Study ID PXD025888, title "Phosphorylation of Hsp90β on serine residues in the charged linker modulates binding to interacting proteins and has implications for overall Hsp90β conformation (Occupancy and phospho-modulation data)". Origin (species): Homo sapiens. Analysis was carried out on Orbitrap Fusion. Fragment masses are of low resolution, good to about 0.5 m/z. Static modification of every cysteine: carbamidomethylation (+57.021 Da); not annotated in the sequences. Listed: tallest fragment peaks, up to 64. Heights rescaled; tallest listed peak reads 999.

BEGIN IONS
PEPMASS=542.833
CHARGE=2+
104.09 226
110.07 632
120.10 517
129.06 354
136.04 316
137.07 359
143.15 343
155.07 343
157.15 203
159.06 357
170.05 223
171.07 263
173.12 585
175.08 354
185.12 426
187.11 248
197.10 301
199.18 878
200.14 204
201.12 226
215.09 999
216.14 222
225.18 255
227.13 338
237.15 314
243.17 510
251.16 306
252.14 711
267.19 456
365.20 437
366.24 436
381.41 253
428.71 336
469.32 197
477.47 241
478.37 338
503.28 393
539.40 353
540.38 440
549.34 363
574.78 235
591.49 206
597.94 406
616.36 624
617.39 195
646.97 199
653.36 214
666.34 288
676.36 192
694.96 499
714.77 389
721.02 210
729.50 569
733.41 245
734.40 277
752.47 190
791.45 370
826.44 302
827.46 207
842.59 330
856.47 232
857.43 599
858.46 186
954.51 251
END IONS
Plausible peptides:
* EIIILHNPK[+8.0142] (very high, 99%)
Mods: a heavy SILAC label on K9; Formula: C44[13C]6H85N11[15N]2O13; Calculated monoisotopic mass: 1083.6532 Da; Intensity explained: 31%; Backbone bonds with an ion: 8 of 8; Protein match: Triacylglycerol hydrolase DDHD2 (DDHD2, O94830)
Interpreted peaks: y1 at 155.07 | y2 at 252.14 | y3 at 366.24 | y4 at 503.28 | y5 at 616.36 | y6 at 729.50 | y6 2+ at 365.20 | y7 at 842.59 | y8 2+ at 478.37 | b2 at 243.17 | b4 at 469.32 | b2-H2O at 225.18 | a2 at 215.09 | imm. H at 110.07 | y5 iso1 at 617.39